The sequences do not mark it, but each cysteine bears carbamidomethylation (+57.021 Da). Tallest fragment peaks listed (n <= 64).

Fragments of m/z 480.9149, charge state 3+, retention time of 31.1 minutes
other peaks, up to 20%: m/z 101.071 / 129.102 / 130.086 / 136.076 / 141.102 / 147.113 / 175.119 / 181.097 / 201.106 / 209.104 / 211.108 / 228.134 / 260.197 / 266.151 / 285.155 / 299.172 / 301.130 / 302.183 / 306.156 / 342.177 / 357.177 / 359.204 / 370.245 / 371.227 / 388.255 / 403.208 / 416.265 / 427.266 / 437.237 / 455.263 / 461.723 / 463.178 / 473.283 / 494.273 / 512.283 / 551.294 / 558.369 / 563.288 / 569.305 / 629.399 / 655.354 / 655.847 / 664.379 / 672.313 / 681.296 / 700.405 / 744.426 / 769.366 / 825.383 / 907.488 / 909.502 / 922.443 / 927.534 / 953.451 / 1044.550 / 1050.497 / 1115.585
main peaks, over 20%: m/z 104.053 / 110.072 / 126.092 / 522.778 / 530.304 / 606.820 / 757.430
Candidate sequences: {"MPPAHYDAK(+42.01)QLK": "very high"}
Theoretical neutral mass: 1439.7231 Da
Precursor error: -0.2 ppm
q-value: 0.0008
Source protein: Annexin A6 (ANXA6, P08133)
Location: 434-445
Taxon: Homo sapiens
Precursor neutral mass: 1439.723 Da
Specificity: one end was not made by the enzyme
Stretches of unproven order: A8-K9
Fragment annotation: 147.113 is y1, 260.197 is y2, 388.255 is y3, 629.399 is y5, 744.426 is y6, 907.488 is y7, 1044.550 is y8, 522.778 is y8++, 1115.585 is y9, 606.820 is y10++, 655.354 is y11++, 437.237 is y11+++, 129.102 is y1-H2O, 130.086 is y1-NH3, 370.245 is y3-H2O, 371.227 is y3-NH3, 201.106 is a2, 266.151 is int PPA, 306.156 is int PAH, 357.177 is int DAK(+42.01), 403.208 is int PPAH, 681.296 is int PPAHYD, 101.071 is Q immonium, 104.053 is M immonium, 110.072 is H immonium, 126.092 is K(ac)-NH3 immonium, 136.076 is Y immonium

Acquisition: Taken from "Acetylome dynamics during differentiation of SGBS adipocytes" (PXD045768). Organism: Homo sapiens. The protease used was trypsin. The instrument in this experiment was Q Exactive HF.